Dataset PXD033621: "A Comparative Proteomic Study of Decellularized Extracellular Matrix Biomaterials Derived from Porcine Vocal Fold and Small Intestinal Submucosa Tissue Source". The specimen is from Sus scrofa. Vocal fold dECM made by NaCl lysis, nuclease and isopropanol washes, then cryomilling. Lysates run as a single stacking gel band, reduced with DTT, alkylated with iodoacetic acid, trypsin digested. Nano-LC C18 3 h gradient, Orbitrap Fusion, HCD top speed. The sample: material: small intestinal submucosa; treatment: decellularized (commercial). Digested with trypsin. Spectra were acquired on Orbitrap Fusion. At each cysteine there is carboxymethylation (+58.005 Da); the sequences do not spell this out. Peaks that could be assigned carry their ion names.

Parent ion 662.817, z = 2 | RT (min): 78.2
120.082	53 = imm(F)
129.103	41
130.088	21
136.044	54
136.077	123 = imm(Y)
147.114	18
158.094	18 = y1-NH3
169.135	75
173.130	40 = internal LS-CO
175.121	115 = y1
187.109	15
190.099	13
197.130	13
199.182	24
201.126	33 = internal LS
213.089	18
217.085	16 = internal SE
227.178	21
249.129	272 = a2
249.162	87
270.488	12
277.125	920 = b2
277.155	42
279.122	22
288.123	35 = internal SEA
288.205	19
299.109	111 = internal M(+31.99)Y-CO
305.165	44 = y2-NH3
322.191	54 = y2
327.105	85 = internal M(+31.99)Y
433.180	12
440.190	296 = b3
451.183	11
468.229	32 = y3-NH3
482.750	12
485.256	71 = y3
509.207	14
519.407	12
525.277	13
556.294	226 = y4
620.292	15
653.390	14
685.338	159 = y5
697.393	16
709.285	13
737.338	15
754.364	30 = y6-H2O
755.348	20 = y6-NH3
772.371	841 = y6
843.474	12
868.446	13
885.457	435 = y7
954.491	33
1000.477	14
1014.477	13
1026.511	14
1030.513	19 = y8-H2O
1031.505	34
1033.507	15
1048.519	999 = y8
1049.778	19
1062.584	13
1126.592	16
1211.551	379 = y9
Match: IM(+31.99)YLSEAYFR
Estimated probability: 0.90
Runners-up: nothing close
Elemental formula: C61H89N13O18S | Cleavages seen: 9 of 9 | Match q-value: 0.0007 | Precursor neutral mass: 1323.619 Da